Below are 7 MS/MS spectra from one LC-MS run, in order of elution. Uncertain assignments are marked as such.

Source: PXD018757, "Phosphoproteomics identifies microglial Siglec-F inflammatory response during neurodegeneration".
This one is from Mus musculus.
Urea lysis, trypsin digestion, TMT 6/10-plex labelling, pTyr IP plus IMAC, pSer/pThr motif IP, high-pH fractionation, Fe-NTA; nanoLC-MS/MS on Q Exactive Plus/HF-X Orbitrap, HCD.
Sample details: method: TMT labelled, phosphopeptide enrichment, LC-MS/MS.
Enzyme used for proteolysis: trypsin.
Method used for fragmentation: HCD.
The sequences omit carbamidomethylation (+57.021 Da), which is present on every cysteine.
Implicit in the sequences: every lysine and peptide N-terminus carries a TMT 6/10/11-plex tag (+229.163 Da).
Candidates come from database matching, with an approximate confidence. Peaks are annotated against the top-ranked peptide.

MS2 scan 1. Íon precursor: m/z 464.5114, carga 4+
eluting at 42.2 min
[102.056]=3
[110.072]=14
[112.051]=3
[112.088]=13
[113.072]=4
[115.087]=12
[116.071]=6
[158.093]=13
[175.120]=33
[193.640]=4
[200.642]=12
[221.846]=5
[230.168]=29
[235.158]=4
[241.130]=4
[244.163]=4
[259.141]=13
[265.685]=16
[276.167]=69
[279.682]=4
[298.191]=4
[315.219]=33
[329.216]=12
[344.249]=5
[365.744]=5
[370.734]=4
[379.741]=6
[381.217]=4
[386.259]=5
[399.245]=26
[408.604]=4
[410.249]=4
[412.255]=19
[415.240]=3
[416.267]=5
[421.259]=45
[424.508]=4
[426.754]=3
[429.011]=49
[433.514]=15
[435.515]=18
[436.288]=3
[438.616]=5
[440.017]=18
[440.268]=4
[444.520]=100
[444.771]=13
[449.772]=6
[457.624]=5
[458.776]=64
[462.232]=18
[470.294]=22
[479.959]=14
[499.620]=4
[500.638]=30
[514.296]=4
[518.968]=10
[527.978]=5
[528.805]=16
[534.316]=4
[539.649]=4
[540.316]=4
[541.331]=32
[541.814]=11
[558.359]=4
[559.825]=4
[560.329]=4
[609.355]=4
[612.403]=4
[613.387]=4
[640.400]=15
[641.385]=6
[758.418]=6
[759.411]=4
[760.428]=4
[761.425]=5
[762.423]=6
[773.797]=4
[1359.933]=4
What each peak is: y1 at 175.120 | y2 at 276.167 | y4 at 462.232 | y5^2 at 410.249 | y6^2 at 458.776 | b1^2 at 193.640 | b2^2 at 244.163 | b3 at 558.359 | b3^2 at 279.682 | b4^2 at 329.216 | b5^2 at 379.741 | y1-NH3 at 158.093 | y2-NH3 at 259.141 | y6-H2O^2 at 449.772 | b2-NH3 at 470.294 | b2-H2O^2 at 235.158 | b3-NH3 at 541.331 | b4-NH3 at 640.400 | b5-H2O^2 at 370.734 | b6-H3PO4^2 at 421.259 | precursor-H3PO4^4 at 440.017 | internal PKGE at 641.385 | immonium E at 102.056 | immonium R-NH3 at 112.088 | tag ion at 230.168 | precursor-H3PO4^4 iso1 at 440.268
Sequence: RTAVTT(ph)PKGETR
How sure: 0.80
Alternatives: RTAVT(ph)TPKGETR 0.15

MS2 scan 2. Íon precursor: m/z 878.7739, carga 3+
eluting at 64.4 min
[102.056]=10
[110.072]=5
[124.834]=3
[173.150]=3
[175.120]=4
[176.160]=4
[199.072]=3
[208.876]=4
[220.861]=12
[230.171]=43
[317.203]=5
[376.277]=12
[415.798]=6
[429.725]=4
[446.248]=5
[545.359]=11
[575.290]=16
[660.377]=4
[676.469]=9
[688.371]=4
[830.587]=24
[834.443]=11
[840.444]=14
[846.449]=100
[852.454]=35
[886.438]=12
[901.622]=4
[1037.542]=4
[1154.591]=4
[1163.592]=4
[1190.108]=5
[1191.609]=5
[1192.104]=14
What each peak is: y1 at 376.277 | y3 at 830.587 | y3^2 at 415.798 | y4 at 901.622 | y6^2 at 545.359 | b1 at 317.203 | b2 at 446.248 | b3 at 575.290 | b4 at 688.371 | b6-H3PO4 at 886.438 | a4 at 660.377 | immonium E at 102.056 | tag ion at 230.171
Sequence: SEEIS(ph)ESESEETSAPKK
How sure: 0.65
Alternatives: SEEISESES(ph)EETSAPKK 0.15; SEEISES(ph)ESEETSAPKK 0.10

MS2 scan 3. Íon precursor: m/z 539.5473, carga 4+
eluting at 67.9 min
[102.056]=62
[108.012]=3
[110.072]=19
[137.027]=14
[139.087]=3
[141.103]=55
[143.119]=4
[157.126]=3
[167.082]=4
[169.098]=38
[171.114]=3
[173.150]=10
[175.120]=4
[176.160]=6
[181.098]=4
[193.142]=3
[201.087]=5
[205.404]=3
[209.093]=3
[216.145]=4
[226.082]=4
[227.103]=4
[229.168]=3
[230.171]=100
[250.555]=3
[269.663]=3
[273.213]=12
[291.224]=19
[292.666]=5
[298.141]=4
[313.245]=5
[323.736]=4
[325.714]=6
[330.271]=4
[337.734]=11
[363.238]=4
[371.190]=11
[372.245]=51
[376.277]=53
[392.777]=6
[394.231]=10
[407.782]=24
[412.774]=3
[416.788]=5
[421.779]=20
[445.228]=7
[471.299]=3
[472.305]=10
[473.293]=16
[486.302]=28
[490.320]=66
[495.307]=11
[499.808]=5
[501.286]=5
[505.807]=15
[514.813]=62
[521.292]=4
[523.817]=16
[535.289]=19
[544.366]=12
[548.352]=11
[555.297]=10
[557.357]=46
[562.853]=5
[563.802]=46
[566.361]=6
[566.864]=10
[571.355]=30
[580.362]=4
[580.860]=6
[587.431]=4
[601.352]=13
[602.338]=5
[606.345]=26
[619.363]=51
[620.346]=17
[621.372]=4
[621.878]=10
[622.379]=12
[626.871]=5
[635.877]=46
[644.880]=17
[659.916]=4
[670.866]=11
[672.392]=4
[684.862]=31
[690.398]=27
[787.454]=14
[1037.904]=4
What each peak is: y1 at 376.277 | y2 at 490.320 | y3 at 619.363 | y4 at 690.398 | y5 at 787.454 | y5^2 at 394.231 | b1 at 587.431 | b2^2 at 337.734 | b5^2 at 535.289 | b6^2 at 563.802 | b7^2 at 620.346 | b8^2 at 684.862 | y2-NH3 at 473.293 | y3-H2O at 601.352 | y3-NH3 at 602.338 | y4-H2O at 672.392 | b3-H3PO4^2 at 372.245 | b4-H3PO4^2 at 421.779 | b5-H3PO4^2 at 486.302 | b6-H3PO4^2 at 514.813 | b7-H3PO4^2 at 571.355 | b8-H3PO4^2 at 635.877 | internal PA-CO at 141.103 | internal GL-CO at 143.119 | internal PA at 169.098 | internal GL at 171.114 | internal AE at 201.087 | internal EP-H2O at 209.093 | internal EP at 227.103 | internal EPA at 298.141 | immonium E at 102.056 | tag ion at 230.171
Sequence: KSS(ph)VEGLEPAENK
How sure: 0.90
Alternatives: KS(ph)SVEGLEPAENK 0.10
Precursor mass error: +2.7 ppm
Stretches of unproven order: S3-E5

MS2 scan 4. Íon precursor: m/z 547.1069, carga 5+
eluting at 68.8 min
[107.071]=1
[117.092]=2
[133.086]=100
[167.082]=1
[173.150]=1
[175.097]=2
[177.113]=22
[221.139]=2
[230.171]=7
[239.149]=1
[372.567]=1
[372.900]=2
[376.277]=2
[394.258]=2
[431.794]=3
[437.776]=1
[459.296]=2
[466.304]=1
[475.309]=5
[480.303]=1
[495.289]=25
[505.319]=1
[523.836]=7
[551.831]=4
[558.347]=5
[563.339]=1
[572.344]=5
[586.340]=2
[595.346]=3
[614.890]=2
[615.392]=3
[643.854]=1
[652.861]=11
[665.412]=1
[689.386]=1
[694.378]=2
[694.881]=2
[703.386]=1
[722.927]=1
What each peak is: y1 at 376.277 | y2 at 505.319 | y3^2 at 431.794 | y4^2 at 475.309 | y5^2 at 523.836 | b3^2 at 394.258 | b4^2 at 437.776 | b5^2 at 495.289 | b6^2 at 551.831 | b7^2 at 595.346 | b8^2 at 652.861 | b9^2 at 703.386 | y4-H2O^2 at 466.304 | y6-H3PO4^2 at 558.347 | y7-H3PO4^2 at 614.890 | y8-H3PO4^2 at 665.412 | y9-H3PO4^2 at 722.927 | b7-H2O^2 at 586.340 | b8-H2O^2 at 643.854 | b9-H2O^2 at 694.378 | tag ion at 230.171 | y7-H3PO4^2 iso1 at 615.392 | b9-H2O^2 iso1 at 694.881
Sequence: AKESDLSDTLS(ph)PSKEK
How sure: 0.95
Precursor mass error: +4.3 ppm
Stretches of unproven order: A1-E3, L10-S11

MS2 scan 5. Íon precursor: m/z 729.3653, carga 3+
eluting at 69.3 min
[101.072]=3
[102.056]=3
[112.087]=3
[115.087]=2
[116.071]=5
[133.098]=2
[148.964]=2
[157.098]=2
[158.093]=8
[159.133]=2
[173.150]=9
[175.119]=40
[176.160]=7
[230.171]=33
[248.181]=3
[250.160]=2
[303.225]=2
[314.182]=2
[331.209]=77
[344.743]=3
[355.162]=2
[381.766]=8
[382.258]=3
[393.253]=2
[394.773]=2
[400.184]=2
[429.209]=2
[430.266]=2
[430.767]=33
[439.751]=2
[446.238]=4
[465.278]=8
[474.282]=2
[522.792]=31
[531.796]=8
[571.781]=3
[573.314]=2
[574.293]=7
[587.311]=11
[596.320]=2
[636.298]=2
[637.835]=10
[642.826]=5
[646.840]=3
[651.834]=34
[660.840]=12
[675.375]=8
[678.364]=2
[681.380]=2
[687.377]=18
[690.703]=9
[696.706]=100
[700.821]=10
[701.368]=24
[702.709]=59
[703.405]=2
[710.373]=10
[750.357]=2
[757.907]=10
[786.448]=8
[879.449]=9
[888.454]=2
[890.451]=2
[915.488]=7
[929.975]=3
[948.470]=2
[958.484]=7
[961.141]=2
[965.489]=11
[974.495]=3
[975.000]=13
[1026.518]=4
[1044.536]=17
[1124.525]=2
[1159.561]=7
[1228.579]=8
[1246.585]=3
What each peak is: y1 at 175.119 | y3 at 331.209 | y4 at 446.238 | y5 at 574.293 | y6 at 687.377 | y7 at 786.448 | y8 at 915.488 | y9 at 1044.536 | y10 at 1159.561 | b2^2 at 344.743 | b4^2 at 430.767 | b6^2 at 571.781 | b7^2 at 636.298 | b8^2 at 700.821 | b9^2 at 750.357 | y1-NH3 at 158.093 | y3-NH3 at 314.182 | y4-NH3 at 429.209 | y9-H2O at 1026.518 | y11-H3PO4 at 1228.579 | b5-H3PO4^2 at 465.278 | b6-H3PO4^2 at 522.792 | b7-H3PO4^2 at 587.311 | b8-H3PO4^2 at 651.834 | b9-H3PO4^2 at 701.368 | b10-H3PO4^2 at 757.907 | b12-H3PO4^2 at 879.449 | a1 at 303.225 | precursor-H3PO4^3 at 696.706 | internal GV at 157.098 | internal QDGV at 400.184 | immonium Q at 101.072 | immonium E at 102.056 | immonium R-NH3 at 112.087 | tag ion at 230.171
Sequence: TKGDS(ph)DEEVIQDGVR
How sure: 0.95
Alternatives: T(ph)KGDSDEEVIQDGVR 0.05
Precursor mass error: +3.3 ppm
Stretches of unproven order: T1-K2, G3-D4, G13-V14

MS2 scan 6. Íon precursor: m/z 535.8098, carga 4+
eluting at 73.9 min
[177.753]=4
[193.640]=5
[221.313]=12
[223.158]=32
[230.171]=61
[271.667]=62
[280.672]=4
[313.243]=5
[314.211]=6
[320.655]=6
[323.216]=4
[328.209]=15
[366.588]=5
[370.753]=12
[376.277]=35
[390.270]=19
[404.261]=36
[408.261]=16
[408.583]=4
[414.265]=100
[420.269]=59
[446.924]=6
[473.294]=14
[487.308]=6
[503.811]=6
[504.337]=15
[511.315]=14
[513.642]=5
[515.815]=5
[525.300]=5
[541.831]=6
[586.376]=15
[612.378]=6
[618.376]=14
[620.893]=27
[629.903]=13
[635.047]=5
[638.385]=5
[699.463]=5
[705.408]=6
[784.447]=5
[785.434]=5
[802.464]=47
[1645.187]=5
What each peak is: y1 at 376.277 | y2 at 504.337 | y3 at 618.376 | y4 at 705.408 | y5 at 802.464 | b1^2 at 193.640 | b3^2 at 320.655 | b6^2 at 612.378 | b6^3 at 408.583 | b7^3 at 446.924 | y2-NH3 at 487.308 | y5-H2O at 784.447 | y5-NH3 at 785.434 | b3-H3PO4^2 at 271.667 | b4-H3PO4^2 at 328.209 | b7-H3PO4^2 at 620.893 | precursor-H3PO4^4 at 511.315 | internal IKD at 586.376 | internal IIKD at 699.463 | tag ion at 230.171
Sequence: RSS(ph)IIKDPSNQK
How sure: 0.75
Alternatives: RS(ph)SIIKDPSNQK 0.25

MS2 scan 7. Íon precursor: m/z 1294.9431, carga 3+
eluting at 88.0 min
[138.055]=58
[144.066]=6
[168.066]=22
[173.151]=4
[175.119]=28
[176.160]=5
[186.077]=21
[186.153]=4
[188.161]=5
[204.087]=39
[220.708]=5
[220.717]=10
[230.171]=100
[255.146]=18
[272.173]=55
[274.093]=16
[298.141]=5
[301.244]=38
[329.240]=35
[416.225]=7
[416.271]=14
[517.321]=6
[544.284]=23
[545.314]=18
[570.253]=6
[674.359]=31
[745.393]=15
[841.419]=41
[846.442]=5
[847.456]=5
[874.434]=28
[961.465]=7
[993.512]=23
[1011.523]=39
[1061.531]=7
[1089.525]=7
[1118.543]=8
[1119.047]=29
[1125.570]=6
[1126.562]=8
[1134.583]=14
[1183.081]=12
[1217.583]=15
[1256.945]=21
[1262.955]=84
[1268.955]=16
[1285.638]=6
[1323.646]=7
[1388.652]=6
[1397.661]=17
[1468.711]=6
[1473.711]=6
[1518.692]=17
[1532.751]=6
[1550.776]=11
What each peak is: y1 at 175.119 | y2 at 272.173 | y4 at 416.225 | y5 at 544.284 | y8 at 841.419 | y10 at 1011.523 | y11 at 1125.570 | y20^2 at 1183.081 | y23^2 at 1397.661 | b1 at 329.240 | b2 at 416.271 | b3 at 545.314 | b4 at 674.359 | b5 at 745.393 | b6 at 874.434 | b7 at 961.465 | b8 at 1089.525 | b9 at 1217.583 | b11 at 1518.692 | b16^2 at 1118.543 | y2-NH3 at 255.146 | y10-H2O at 993.512 | y23-H2O^2 at 1388.652 | a1 at 301.244 | a3 at 517.321 | a6 at 846.442 | a8 at 1061.531 | internal PAE at 298.141 | internal PAEQGS at 570.253 | tag ion at 230.171
Sequence: VSEEAESQQWDTSKGDQVS(ph)QNGLPAEQGSPR
How sure: 0.80
Alternatives: VSEEAESQQWDTS(ph)KGDQVSQNGLPAEQGSPR 0.10